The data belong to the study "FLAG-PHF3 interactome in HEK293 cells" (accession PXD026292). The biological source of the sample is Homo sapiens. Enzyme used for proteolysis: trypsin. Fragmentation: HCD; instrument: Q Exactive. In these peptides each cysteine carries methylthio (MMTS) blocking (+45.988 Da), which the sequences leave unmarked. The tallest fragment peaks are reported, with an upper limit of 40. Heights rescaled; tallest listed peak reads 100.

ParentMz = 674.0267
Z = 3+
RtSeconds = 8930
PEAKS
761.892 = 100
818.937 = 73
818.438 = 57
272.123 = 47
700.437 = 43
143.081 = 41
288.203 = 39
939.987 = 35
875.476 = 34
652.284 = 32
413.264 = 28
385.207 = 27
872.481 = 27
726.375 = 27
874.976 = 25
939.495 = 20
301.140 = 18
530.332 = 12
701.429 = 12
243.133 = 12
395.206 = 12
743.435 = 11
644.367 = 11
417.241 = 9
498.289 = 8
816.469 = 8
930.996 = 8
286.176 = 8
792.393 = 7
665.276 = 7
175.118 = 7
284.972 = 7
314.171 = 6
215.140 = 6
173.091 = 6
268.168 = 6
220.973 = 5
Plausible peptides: unidentified